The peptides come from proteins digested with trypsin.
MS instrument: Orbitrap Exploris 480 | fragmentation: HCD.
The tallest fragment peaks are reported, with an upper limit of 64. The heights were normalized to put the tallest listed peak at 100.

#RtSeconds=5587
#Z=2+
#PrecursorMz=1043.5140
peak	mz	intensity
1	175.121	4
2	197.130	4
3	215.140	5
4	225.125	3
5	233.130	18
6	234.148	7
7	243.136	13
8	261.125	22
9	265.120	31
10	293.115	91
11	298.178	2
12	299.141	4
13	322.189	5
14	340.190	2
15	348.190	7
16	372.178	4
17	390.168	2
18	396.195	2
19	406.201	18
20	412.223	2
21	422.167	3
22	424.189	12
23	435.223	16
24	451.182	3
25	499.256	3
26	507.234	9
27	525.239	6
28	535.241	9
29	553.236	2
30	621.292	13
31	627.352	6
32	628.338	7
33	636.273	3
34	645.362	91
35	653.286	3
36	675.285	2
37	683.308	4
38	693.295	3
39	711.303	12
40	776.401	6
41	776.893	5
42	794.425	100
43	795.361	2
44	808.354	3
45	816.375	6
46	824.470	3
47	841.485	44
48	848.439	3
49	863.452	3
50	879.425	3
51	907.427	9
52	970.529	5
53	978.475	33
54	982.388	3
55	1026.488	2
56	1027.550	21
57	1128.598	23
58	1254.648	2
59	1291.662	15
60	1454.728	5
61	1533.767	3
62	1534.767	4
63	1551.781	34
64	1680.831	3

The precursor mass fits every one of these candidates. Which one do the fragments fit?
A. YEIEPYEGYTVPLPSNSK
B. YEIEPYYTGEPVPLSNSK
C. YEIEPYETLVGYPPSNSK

It's B: YEIEPYYTGEPVPLSNSK.

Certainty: very high
Peaks accounted for: y2+ = 234.148, y3+ = 348.190, y4+ = 435.223, y6+ = 645.362, y8+ = 841.485, y9+ = 970.529, y10+ = 1027.550, y11+ = 1128.598, y12+ = 1291.662, y13+ = 1454.728, y14+ = 1551.781, y14++ = 776.401, y15+ = 1680.831, b2+ = 293.115, b3+ = 406.201, b4+ = 535.241, b6+ = 795.361, y6-H2O+ = 627.352, y6-NH3+ = 628.338, y14-H2O+ = 1533.767, y14-NH3+ = 1534.767, a2+ = 265.120, int(PV) = 197.130, int(EI-CO) = 215.140, int(EI-H2O) = 225.125, int(PY-CO) = 233.130, int(EI) = 243.136, int(PY) = 261.125, int(PLS) = 298.178, int(IEP) = 340.190, int(EIE) = 372.178, int(EPY) = 390.168, int(PLSN) = 412.223, int(PYY) = 424.189, int(YTGE) = 451.182, int(PLSNS) = 499.256, int(PYYT) = 525.239, int(EPYY) = 553.236, int(PYYTGE) = 711.303